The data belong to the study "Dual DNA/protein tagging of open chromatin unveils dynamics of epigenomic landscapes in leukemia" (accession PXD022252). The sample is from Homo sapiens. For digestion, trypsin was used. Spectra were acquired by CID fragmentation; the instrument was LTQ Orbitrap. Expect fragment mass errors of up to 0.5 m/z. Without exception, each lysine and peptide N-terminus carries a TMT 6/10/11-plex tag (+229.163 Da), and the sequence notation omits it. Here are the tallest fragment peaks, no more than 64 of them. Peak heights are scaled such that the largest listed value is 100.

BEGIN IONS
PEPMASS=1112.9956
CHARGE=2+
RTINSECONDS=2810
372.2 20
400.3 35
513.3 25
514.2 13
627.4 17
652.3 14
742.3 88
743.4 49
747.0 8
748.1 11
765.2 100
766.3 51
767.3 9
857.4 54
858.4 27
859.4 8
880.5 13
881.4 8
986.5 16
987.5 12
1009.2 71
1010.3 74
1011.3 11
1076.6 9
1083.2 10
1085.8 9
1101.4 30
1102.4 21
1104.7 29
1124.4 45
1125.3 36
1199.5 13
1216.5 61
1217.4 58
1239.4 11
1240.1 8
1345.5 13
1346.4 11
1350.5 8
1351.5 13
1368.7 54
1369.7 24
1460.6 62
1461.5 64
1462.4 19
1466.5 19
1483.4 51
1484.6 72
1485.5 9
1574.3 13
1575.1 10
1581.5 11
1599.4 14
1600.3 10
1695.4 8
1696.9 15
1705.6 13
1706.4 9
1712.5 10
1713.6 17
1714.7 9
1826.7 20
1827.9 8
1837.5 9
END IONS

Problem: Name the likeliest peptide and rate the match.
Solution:
  GIINDDEDDEDLMMASGR 99%

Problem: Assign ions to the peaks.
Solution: 372.2 [a2+]; 400.3 [b2+]; 513.3 [b3+]; 627.4 [b4+]; 652.3 [y6+]; 742.3 [b5+]; 743.4 [b5+ isotope]; 747.0 [y7-H2O+]; 765.2 [y7+]; 766.3 [y7+ isotope]; 857.4 [b6+]; 858.4 [b6+ isotope]; 880.5 [y8+]; 881.4 [y8+ isotope]; 986.5 [b7+]; 987.5 [b7+ isotope]; 1009.2 [y9+]; 1101.4 [b8+]; 1102.4 [b8+ isotope]; 1124.4 [y10+]; 1125.3 [y10+ isotope]; 1199.5 [b9-NH3+]; 1216.5 [b9+]; 1217.4 [b9+ isotope]; 1239.4 [y11+]; 1345.5 [b10+]; 1346.4 [b10+ isotope]; 1350.5 [y12-H2O+]; 1351.5 [y12-NH3+]; 1368.7 [y12+]; 1369.7 [y12+ isotope]; 1460.6 [b11+]; 1461.5 [b11+ isotope]; 1466.5 [y13-NH3+]; 1483.4 [y13+]; 1581.5 [y14-NH3+]; 1712.5 [y15+]

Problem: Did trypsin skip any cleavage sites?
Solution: No, none.